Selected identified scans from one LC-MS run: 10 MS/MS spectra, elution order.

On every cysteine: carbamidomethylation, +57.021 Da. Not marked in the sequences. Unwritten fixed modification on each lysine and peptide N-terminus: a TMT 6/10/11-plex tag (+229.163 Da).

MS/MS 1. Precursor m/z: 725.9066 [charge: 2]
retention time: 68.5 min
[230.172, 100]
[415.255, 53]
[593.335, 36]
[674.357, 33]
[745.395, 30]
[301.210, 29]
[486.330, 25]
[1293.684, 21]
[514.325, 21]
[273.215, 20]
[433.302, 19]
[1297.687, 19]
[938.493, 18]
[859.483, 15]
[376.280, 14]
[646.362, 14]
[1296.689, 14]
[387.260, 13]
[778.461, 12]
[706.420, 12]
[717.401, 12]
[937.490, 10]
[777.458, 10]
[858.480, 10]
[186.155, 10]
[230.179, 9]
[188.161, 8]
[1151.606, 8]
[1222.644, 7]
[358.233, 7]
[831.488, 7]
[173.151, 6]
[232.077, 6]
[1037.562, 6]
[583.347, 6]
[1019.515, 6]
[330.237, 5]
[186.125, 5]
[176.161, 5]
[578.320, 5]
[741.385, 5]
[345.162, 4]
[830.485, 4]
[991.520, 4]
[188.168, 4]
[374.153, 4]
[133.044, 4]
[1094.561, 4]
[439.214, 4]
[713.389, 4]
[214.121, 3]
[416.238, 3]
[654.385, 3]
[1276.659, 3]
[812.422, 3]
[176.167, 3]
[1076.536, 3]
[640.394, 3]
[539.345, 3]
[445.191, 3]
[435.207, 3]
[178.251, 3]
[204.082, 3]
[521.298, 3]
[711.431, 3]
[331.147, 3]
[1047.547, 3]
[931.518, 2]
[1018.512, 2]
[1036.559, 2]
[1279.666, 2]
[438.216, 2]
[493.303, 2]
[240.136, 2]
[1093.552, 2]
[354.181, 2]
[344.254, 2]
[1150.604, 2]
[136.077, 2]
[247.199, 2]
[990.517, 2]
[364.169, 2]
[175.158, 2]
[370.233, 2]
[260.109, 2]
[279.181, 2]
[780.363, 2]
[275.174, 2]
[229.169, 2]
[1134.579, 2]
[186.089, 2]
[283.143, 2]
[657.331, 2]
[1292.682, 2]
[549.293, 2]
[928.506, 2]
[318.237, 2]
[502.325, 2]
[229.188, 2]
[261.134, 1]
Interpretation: ANVCAICGK (prob. 99%)
Fragment matches:
376.28: y1 +K
433.30: y2 +G
593.34: y3 +C
706.42: y4 +I
777.46: y5 +A
937.49: y6 +C
1036.56: y7 +V
1150.60: y8 +N
301.21: b1 +A
415.26: b2 +N
514.33: b3 +V
674.36: b4 +C
745.40: b5 +A
858.48: b6 +I
1018.51: b7 +C
657.33: b4-NH3
273.22: a1
387.26: a2
486.33: a3
646.36: a4
830.49: a6
990.52: a7
717.40: precursor-NH3++
186.13: int NV-CO
204.08: int CA-CO
214.12: int NV
232.08: int CA
260.11: int VC
331.15: int VCA
345.16: int CAI
374.15: int NVC
445.19: int NVCA
133.04: immonium C(cam)
230.17: whole tag

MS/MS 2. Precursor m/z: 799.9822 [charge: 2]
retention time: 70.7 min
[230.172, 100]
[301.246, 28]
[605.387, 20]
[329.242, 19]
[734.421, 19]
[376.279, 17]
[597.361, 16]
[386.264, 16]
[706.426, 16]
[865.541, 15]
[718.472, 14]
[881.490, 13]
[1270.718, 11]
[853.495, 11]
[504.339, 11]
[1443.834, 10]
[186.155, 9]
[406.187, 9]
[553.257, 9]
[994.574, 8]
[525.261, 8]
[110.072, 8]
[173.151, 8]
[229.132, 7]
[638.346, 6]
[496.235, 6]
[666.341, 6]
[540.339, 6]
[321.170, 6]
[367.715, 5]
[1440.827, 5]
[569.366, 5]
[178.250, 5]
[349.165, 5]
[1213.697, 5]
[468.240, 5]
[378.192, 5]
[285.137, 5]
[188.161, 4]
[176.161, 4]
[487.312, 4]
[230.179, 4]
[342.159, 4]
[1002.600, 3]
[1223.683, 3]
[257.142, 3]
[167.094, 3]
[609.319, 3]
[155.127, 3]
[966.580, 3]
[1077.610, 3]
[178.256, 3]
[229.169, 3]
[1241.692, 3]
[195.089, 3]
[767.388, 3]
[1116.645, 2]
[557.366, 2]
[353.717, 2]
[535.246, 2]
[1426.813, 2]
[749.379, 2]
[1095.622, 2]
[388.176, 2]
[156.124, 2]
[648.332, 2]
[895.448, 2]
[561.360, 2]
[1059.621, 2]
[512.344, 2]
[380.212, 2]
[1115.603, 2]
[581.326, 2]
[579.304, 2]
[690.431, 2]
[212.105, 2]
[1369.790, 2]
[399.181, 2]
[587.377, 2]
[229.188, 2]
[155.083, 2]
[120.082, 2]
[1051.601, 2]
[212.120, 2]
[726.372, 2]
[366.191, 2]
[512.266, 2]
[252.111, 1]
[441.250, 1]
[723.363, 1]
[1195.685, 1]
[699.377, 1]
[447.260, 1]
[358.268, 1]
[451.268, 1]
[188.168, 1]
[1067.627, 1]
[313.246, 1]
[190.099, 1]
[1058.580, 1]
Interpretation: VGPGGHFLTQK (prob. 99%)
Fragment matches:
376.28: y1 +K
504.34: y2 +Q
605.39: y3 +T
718.47: y4 +L
865.54: y5 +F
1002.60: y6 +H
1059.62: y7 +G
1116.65: y8 +G
1213.70: y9 +P
1270.72: y10 +G
329.24: b1 +V
386.26: b2 +G
540.34: b4 +PG
597.36: b5 +G
734.42: b6 +H
367.72: b6++
881.49: b7 +F
441.25: b7++
994.57: b8 +L
1095.62: b9 +T
1223.68: b10 +Q
487.31: y2-NH3
587.38: y3-H2O
1195.69: y9-H2O
1077.61: b9-H2O
301.25: a1
358.27: a2
512.34: a4
569.37: a5
706.43: a6
853.50: a7
966.58: a8
1067.63: a9
155.08: int GP
167.09: int GH-CO
195.09: int GH
212.11: int GPG
252.11: int GGH
257.14: int HF-CO
285.14: int HF
342.16: int GHF
349.17: int PGGH
399.18: int GGHF
496.24: int PGGHF
609.32: int PGGHFL
110.07: immonium H
120.08: immonium F
230.17: whole tag

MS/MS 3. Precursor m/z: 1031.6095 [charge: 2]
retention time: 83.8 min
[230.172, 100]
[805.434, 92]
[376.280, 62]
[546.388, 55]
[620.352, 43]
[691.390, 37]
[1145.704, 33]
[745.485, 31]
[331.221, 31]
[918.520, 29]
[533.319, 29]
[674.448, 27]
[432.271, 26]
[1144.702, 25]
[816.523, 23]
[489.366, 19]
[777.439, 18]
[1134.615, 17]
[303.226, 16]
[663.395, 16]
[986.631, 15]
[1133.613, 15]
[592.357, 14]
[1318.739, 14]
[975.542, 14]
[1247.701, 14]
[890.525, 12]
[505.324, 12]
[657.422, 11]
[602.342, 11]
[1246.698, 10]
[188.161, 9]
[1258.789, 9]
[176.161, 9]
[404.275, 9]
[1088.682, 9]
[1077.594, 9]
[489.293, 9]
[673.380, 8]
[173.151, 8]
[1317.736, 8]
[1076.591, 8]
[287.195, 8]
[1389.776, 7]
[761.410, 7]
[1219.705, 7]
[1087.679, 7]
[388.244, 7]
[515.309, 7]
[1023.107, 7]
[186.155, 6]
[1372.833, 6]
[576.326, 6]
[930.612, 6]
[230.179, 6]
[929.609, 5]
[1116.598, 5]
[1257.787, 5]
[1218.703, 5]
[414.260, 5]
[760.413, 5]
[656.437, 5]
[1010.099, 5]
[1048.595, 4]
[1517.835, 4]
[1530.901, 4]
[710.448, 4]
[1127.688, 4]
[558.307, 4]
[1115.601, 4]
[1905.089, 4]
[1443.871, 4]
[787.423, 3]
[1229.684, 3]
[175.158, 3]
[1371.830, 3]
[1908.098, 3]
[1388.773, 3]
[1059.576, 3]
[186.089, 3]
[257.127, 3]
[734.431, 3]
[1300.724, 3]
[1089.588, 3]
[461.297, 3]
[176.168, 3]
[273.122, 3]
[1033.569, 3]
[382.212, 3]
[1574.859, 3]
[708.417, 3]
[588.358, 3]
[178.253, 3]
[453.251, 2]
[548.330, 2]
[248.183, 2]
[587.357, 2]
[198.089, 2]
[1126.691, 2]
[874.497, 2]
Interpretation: TTTSANIGTGLAAQGLK (prob. 99%)
Fragment matches:
376.28: y1 +K
489.37: y2 +L
546.39: y3 +G
674.45: y4 +Q
745.49: y5 +A
816.52: y6 +A
929.61: y7 +L
986.63: y8 +G
1087.68: y9 +T
1144.70: y10 +G
1257.79: y11 +I
1371.83: y12 +N
331.22: b1 +T
432.27: b2 +T
533.32: b3 +T
620.35: b4 +S
691.39: b5 +A
805.43: b6 +N
918.52: b7 +I
975.54: b8 +G
1076.59: b9 +T
1133.61: b10 +G
1246.70: b11 +L
1317.74: b12 +A
1388.77: b13 +A
656.44: y4-H2O
657.42: y4-NH3
1126.69: y10-H2O
414.26: b2-H2O
515.31: b3-H2O
602.34: b4-H2O
673.38: b5-H2O
787.42: b6-H2O
1115.60: b10-H2O
303.23: a1
404.28: a2
505.32: a3
592.36: a4
663.40: a5
777.44: a6
890.53: a7
1048.60: a9
1218.70: a11
1023.11: precursor-NH3++
186.09: int AN
257.13: int AQG
273.12: int SAN
230.17: whole tag
930.61: y7 M+1
1077.59: b9 M+1
1088.68: y9 M+1
1134.62: b10 M+1
1145.70: y10 M+1
1219.71: a11 M+1
1247.70: b11 M+1

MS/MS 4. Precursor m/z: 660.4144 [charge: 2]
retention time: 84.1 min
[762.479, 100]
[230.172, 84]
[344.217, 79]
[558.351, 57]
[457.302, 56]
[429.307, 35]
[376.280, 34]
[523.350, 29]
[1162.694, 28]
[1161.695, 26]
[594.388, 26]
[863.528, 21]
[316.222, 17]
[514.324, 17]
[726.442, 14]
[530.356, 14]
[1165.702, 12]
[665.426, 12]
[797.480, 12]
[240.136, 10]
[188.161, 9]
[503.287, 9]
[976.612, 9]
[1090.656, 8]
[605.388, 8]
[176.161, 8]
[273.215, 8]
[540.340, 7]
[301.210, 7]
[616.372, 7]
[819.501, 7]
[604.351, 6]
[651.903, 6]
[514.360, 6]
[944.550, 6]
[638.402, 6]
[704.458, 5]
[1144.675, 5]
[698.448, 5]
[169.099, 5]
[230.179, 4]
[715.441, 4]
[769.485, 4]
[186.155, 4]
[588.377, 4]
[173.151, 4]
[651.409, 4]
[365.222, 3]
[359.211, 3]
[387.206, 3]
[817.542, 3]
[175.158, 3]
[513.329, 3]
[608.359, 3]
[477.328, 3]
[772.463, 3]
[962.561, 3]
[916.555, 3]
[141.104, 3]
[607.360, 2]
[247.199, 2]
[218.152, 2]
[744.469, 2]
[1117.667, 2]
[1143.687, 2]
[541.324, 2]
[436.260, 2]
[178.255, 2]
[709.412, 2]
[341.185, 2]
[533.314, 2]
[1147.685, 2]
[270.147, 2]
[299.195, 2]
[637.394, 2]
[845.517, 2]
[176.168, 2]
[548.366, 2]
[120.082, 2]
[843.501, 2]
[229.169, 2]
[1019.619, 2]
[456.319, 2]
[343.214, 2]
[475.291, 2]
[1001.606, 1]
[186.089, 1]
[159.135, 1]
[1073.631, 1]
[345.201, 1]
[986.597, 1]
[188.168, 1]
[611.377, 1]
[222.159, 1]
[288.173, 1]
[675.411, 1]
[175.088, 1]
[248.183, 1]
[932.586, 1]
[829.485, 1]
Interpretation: NLTPAAFK (prob. 99%)
Fragment matches:
376.28: y1 +K
523.35: y2 +F
594.39: y3 +A
665.43: y4 +A
762.48: y5 +P
863.53: y6 +T
976.61: y7 +L
344.22: b1 +N
457.30: b2 +L
558.35: b3 +T
726.44: b5 +PA
797.48: b6 +A
944.55: b7 +F
845.52: y6-H2O
540.34: b3-H2O
541.32: b3-NH3
637.39: b4-H2O
709.41: b5-NH3
316.22: a1
429.31: a2
530.36: a3
698.45: a5
769.49: a6
916.56: a7
651.41: precursor-H2O++
651.90: precursor-NH3++
141.10: int PA-CO
169.10: int PA
240.14: int PAA
270.15: int TPA
341.19: int TPAA
387.21: int PAAF
120.08: immonium F
230.17: whole tag

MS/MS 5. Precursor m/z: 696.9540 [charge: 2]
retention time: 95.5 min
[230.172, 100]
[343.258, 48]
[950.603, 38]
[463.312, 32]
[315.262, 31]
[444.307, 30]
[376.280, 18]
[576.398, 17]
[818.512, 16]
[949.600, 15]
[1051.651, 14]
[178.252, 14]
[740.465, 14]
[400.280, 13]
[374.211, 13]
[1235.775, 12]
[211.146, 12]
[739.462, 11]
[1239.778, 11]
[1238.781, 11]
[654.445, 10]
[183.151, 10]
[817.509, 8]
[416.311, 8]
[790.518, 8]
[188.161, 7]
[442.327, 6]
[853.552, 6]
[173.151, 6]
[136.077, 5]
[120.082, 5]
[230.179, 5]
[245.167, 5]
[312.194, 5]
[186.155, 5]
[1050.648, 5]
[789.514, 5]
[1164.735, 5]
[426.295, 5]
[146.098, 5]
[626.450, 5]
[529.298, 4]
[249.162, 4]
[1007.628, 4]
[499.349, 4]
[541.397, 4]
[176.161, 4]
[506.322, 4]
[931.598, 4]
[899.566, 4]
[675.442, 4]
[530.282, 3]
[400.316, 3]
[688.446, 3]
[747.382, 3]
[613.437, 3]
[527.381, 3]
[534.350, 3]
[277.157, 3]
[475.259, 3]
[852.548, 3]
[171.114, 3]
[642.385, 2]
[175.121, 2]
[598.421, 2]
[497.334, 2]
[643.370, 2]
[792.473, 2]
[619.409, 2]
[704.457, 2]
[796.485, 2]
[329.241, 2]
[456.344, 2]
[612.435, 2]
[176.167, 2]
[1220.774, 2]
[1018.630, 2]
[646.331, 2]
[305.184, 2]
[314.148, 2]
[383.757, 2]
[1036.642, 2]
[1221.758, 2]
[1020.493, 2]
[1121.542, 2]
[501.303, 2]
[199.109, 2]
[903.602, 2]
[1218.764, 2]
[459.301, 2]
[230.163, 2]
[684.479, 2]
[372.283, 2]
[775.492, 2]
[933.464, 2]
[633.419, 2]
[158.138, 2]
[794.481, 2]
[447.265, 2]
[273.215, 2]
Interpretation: LTPLYISK (prob. 99%)
Fragment matches:
376.28: y1 +K
463.31: y2 +S
576.40: y3 +I
739.46: y4 +Y
852.55: y5 +L
949.60: y6 +P
1050.65: y7 +T
343.26: b1 +L
444.31: b2 +T
654.45: b4 +PL
817.51: b5 +Y
931.60: y6-H2O
426.30: b2-H2O
315.26: a1
416.31: a2
626.45: a4
789.51: a5
688.45: precursor-NH3++
312.19: int TPL
374.21: int PLY
475.26: int TPLY
136.08: immonium Y
230.17: whole tag

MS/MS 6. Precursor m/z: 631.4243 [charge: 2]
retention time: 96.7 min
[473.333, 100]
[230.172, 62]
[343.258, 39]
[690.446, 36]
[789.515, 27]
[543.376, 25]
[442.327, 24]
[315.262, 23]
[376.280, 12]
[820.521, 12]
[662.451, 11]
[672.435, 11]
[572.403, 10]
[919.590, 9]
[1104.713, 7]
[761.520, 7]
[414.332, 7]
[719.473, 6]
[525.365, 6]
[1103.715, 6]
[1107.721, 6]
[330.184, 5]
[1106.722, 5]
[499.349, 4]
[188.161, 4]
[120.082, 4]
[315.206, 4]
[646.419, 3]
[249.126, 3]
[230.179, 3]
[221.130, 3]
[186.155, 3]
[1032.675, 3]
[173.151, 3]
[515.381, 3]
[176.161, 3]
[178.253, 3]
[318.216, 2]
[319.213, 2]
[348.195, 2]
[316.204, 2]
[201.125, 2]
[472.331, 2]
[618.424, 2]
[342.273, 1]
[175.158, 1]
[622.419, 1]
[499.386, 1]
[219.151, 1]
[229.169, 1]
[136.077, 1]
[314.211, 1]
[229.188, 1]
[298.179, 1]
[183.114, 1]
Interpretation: LVTFVPK (prob. 99%)
Fragment matches:
376.28: y1 +K
473.33: y2 +P
572.40: y3 +V
719.47: y4 +F
820.52: y5 +T
919.59: y6 +V
343.26: b1 +L
442.33: b2 +V
543.38: b3 +T
690.45: b4 +F
789.52: b5 +V
525.37: b3-H2O
672.44: b4-H2O
315.26: a1
414.33: a2
515.38: a3
662.45: a4
761.52: a5
622.42: precursor-H2O++
183.11: int VT-H2O
201.13: int VT
221.13: int TF-CO
249.13: int TF
330.18: int VTF-H2O
348.20: int VTF
120.08: immonium F
230.17: whole tag

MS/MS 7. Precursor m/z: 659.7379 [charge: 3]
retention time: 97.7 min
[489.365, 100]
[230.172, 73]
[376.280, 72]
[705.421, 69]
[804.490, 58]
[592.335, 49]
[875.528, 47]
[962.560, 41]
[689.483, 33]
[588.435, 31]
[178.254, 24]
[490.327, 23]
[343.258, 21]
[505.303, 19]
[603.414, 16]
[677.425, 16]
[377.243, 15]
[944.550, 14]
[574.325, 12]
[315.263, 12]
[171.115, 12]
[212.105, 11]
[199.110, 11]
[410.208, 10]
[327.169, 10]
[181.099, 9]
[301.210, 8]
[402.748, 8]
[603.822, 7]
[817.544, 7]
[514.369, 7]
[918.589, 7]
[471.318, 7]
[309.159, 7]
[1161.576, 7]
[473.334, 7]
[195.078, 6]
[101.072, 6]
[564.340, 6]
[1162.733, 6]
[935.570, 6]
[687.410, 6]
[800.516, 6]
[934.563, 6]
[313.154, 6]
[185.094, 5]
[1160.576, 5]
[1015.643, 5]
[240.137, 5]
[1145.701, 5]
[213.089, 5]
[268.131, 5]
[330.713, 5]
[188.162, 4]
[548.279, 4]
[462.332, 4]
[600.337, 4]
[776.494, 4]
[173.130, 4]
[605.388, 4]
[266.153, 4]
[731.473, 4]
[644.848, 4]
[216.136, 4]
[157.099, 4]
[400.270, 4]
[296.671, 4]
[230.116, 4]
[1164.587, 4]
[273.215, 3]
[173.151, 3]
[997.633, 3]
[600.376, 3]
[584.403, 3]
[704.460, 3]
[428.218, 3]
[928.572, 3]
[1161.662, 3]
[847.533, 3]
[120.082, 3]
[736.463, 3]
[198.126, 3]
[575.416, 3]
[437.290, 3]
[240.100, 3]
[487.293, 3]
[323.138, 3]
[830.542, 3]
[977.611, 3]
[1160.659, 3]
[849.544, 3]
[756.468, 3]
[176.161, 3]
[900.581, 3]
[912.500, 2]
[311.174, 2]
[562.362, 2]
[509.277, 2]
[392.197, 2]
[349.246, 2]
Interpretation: FQSIVASPTQTVIK (prob. 99%)
Fragment matches:
376.28: y1 +K
489.37: y2 +I
588.44: y3 +V
689.48: y4 +T
817.54: y5 +Q
918.59: y6 +T
1015.64: y7 +P
377.24: b1 +F
505.30: b2 +Q
592.34: b3 +S
705.42: b4 +I
804.49: b5 +V
875.53: b6 +A
962.56: b7 +S
1160.66: b9 +PT
800.52: y5-NH3
400.27: y5-H2O++
900.58: y6-H2O
997.63: y7-H2O
487.29: b2-H2O
574.33: b3-H2O
687.41: b4-H2O
944.55: b7-H2O
349.25: a1
564.34: a3
677.43: a4
776.49: a5
847.53: a6
934.56: a7
157.10: int SP-CO
171.12: int VA
181.10: int PT-H2O
185.09: int SP
199.11: int PT
212.11: int TQ-H2O
230.12: int TQ
309.16: int PTQ-H2O
327.17: int PTQ
428.22: int PTQT
101.07: immonium Q
120.08: immonium F
230.17: whole tag
935.57: a7 M+1
1161.66: b9 M+1

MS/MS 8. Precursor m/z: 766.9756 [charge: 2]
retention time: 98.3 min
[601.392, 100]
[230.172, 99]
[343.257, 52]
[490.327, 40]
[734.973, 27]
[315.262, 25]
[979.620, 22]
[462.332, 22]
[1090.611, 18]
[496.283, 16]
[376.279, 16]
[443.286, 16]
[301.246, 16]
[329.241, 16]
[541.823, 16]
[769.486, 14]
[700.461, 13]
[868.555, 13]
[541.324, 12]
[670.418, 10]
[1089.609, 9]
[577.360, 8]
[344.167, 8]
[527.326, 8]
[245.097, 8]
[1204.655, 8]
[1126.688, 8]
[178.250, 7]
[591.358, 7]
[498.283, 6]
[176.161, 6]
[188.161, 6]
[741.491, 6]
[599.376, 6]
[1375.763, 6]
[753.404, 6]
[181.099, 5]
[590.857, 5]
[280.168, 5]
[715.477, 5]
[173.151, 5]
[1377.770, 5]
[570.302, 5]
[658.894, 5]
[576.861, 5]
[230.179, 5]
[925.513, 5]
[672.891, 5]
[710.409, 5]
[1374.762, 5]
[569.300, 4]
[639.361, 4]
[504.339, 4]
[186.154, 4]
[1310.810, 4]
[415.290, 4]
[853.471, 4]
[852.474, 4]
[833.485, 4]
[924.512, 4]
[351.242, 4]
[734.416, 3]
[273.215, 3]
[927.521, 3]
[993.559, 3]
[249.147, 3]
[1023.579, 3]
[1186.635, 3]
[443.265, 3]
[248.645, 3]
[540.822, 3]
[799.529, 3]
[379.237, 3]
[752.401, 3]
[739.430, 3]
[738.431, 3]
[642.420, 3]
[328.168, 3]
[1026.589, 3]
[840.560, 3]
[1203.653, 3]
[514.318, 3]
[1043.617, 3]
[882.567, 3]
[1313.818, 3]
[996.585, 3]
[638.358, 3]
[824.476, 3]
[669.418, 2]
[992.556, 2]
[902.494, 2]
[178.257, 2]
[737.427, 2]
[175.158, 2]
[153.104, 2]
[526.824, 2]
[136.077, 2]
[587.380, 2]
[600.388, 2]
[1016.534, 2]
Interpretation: LFPM(+15.99)VVPQK (prob. 99%)
Fragment matches:
376.28: y1 +K
504.34: y2 +Q
601.39: y3 +P
700.46: y4 +V
799.53: y5 +V
1043.62: y7 +PM(+15.99)
343.26: b1 +L
490.33: b2 +F
587.38: b3 +P
734.42: b4 +M(+15.99)
833.49: b5 +V
882.57: y6-CH4SO
979.62: y7-CH4SO
1026.59: y7-NH3
1126.69: y8-CH4SO
670.42: b4-CH4SO
769.49: b5-CH4SO
868.56: b6-CH4SO
315.26: a1
462.33: a2
734.97: precursor-CH4SO++
344.17: int PM(+15.99)V
230.17: whole tag

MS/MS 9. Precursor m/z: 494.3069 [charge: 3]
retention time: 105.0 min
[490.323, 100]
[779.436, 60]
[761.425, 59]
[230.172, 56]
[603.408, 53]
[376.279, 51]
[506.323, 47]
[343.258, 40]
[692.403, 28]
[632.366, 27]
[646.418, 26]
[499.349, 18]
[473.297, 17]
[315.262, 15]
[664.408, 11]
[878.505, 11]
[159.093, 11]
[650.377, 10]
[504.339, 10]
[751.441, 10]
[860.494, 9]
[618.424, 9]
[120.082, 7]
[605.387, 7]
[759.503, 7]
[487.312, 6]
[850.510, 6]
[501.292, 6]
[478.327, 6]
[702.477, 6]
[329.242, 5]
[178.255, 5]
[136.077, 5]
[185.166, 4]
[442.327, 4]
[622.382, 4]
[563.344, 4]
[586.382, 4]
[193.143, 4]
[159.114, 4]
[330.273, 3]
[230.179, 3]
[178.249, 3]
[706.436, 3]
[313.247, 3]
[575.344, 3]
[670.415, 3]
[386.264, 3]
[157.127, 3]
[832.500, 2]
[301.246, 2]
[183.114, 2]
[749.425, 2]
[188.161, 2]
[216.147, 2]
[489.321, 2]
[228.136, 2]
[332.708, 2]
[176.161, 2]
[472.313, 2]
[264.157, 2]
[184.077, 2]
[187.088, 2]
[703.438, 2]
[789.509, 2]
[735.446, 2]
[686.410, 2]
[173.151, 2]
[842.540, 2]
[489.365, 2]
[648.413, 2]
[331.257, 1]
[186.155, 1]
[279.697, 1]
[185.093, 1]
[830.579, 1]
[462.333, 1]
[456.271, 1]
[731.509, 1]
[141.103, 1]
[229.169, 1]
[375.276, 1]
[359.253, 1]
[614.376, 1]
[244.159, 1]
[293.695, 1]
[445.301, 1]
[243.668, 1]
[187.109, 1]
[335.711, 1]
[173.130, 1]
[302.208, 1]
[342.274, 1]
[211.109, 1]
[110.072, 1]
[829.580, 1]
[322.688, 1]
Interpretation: IYWSVLNK (prob. 99%)
Fragment matches:
376.28: y1 +K
490.32: y2 +N
603.41: y3 +L
302.21: y3++
702.48: y4 +V
789.51: y5 +S
343.26: b1 +I
506.32: b2 +Y
692.40: b3 +W
779.44: b4 +S
878.51: b5 +V
359.25: y1-NH3
472.31: y2-H2O
473.30: y2-NH3
586.38: y3-NH3
293.70: y3-NH3++
761.43: b4-H2O
860.49: b5-H2O
315.26: a1
478.33: a2
664.41: a3
751.44: a4
850.51: a5
159.11: int SV-CO
187.11: int SV
228.14: int LN
136.08: immonium Y
159.09: immonium W
230.17: whole tag

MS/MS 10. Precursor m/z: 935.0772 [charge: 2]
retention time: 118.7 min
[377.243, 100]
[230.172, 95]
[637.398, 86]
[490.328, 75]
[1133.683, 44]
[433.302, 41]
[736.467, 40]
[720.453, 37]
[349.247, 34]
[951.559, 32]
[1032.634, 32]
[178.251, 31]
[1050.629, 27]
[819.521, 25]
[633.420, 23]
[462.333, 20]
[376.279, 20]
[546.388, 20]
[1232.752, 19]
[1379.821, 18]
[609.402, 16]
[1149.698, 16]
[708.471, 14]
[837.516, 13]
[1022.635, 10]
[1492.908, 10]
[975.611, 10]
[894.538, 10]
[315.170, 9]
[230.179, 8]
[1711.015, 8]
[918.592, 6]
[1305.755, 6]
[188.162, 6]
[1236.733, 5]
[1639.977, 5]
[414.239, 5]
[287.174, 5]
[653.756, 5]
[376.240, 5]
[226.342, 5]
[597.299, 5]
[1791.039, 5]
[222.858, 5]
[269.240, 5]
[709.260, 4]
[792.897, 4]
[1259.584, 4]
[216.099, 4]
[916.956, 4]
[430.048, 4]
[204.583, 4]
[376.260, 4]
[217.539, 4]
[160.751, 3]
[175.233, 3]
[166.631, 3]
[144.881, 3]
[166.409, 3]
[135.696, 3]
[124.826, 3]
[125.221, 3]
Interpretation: FIFVTGGVVSSLGK (prob. 99%)
Fragment matches:
376.28: y1 +K
433.30: y2 +G
546.39: y3 +L
633.42: y4 +S
720.45: y5 +S
819.52: y6 +V
918.59: y7 +V
975.61: y8 +G
1032.63: y9 +G
1133.68: y10 +T
1232.75: y11 +V
1379.82: y12 +F
1492.91: y13 +I
377.24: b1 +F
490.33: b2 +I
637.40: b3 +F
736.47: b4 +V
837.52: b5 +T
894.54: b6 +G
951.56: b7 +G
1050.63: b8 +V
1149.70: b9 +V
1236.73: b10 +S
1305.76: b11-H2O
349.25: a1
462.33: a2
609.40: a3
708.47: a4
1022.64: a8
216.10: int TGG
315.17: int VTGG
230.17: whole tag

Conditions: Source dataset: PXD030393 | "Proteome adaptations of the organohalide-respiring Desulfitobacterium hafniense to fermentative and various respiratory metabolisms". The specimen is from Desulfitobacterium hafniense DCB-2. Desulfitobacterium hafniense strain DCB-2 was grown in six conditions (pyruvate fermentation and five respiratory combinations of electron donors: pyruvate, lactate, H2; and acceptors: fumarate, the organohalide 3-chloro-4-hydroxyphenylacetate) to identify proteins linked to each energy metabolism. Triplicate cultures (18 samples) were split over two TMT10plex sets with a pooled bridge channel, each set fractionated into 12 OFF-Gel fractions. Recorded for this sample: strain: DCB-2; material: cells; extract: OFF-Gel peptide fraction; fraction: 12. Digested with trypsin. Run on Orbitrap Fusion Lumos, fragmented with HCD.